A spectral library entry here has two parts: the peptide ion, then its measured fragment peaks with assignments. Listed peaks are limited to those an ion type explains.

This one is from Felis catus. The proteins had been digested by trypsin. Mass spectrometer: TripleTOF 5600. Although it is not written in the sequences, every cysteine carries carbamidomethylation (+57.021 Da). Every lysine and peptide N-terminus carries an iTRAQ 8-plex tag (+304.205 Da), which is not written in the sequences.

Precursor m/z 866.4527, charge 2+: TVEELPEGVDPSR
175.1188; 16 "y1+"
305.2111; 4 "cleaved tag"
341.1895; 4 "y3-H2O+"
342.1770; 5 "y3-NH3+"
359.2031; 100 "y3+"
406.2544; 17 "b1+"
457.2051; 3 "y4-NH3+"
487.3272; 3 "b2-H2O+"
498.2161; 3 "int. PEGVD"
505.3345; 4 "b2+"
630.3248; 4 "y6+"
634.3616; 6 "b3+"
763.4061; 17 "b4+"
856.4225; 16 "y8+"
876.4938; 12 "b5+"
1098.5330; 3 "y10+"
1102.5798; 3 "b7+"
1209.5815; 3 "y11-H2O+"
1227.5792; 5 "y11+"
1326.6508; 6 "y12+"
1373.7225; 6 "b10+"
P(correct): 99%

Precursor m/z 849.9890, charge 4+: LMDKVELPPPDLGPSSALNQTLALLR
175.1218; 31 "y1+"
288.2031; 14 "y2+"
310.1437; 21 "int. PPD"
401.2814; 9 "y3+"
407.1930; 55 "int. PPPD"
418.3024; 33 "b1+"
423.2233; 20 "int. PPDL"
472.3216; 34 "y4+"
585.4150; 23 "y5+"
662.9016; 30 "b6++"
664.3679; 24 "b3+"
686.4634; 27 "y6+"
814.5110; 44 "y7+"
928.5640; 62 "y8+"
1041.6312; 19 "y9+"
1096.6682; 37 "b4+"
1112.6945; 20 "y10+"
1181.7211; 10 "y11-H2O+"
1199.7249; 15 "y11+"
1286.7578; 12 "y12+"
1324.7994; 29 "b6+"
1383.8059; 23 "y13+"
1419.8500; 11 "b7-H2O+"
1437.8617; 100 "b7+"
1534.8964; 23 "b8+"
1844.0278; 32 "b11+"
P(correct): 99%

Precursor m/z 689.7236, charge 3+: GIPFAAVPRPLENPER
112.0881; 7 "immonium R-NH3"
158.0950; 10 "y1-NH3+"
175.1206; 65 "y1+"
316.1672; 48 "int. PFA"
362.2319; 100 "b1+"
384.1885; 12 "y3-NH3+"
387.2036; 38 "int. PFAA"
401.2130; 14 "y3+"
447.3208; 26 "a2+"
475.3124; 86 "b2+"
486.2707; 9 "int. PFAAV"
515.2569; 26 "y4+"
572.3693; 8 "b3+"
719.4261; 16 "b4+"
790.4721; 6 "b5+"
796.9216; 27 "y14++"
837.4182; 6 "y7-NH3+"
854.4499; 30 "y7+"
861.4993; 14 "b6+"
1090.5717; 44 "y9-NH3+"
1107.5905; 10 "y9+"
1260.6729; 6 "y11-NH3+"
1478.7687; 7 "y13-NH3+"
1495.7992; 6 "y13+"
1705.9711; 10 "y15+"
2067.1599; 65 "p+"
P(correct): 99%

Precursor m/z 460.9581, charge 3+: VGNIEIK
102.0542; 8 "immonium E"
404.2800; 32 "b1+"
451.3138; 100 "y1+"
547.3481; 10 "a3+"
564.4089; 12 "y2+"
575.3392; 76 "b3+"
675.4361; 5 "y3-H2O+"
688.4210; 8 "b4+"
693.4520; 4 "y3+"
817.4695; 7 "b5+"
P(correct): 95%